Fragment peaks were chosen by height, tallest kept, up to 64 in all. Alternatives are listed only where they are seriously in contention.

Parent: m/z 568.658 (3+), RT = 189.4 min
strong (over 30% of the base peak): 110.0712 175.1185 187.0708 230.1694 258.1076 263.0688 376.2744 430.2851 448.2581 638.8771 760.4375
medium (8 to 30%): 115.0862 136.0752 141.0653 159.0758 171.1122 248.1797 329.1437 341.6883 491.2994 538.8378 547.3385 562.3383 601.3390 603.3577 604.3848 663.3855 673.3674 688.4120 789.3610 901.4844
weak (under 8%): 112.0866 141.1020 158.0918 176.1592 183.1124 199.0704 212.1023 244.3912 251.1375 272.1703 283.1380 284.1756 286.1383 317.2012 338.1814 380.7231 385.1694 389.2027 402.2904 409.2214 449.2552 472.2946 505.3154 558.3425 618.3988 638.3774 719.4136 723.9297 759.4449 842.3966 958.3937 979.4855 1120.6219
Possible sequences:
- ADAAVAEK[TMT6plex]DLDK[TMT6plex]: very high, 99%
Modifications: a TMT 6/10/11-plex tag on K8 and a TMT 6/10/11-plex tag on K12 | Chemical formula: C68[13C]8H128N16[15N]2O25 | Theoretical neutral mass: 1702.9507 Da | Bond coverage: 10 of 11 | Protein match: Uncharacterized protein (CHLRE_14g611100v5, A0A2K3CX87) | Residues: 137-148 | Organism: Chlamydomonas reinhardtii | Order taken from the database: A1-D2
Identified fragments:
ion	m/z
intact tag	230.17
y1	376.27
b3	258.11
y7(2+)	638.88
b2	187.07
y2	491.30
y8(2+)	688.41
internal-AEK[TMT6plex]D	673.37
y6(2+)	603.36
y3	604.38
b4	329.14
y5(2+)	538.84
a2	159.08
y9(2+)	723.93
y10(2+)	759.44
y4	719.41
internal-AEK[TMT6plex]	558.34

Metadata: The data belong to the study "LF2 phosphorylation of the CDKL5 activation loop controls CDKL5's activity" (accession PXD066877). The sample was obtained from Chlamydomonas reinhardtii. Sample details: method: TMT 6-plex, Q Exactive Plus. Digestion protease: trypsin. Precursors were fragmented using HCD.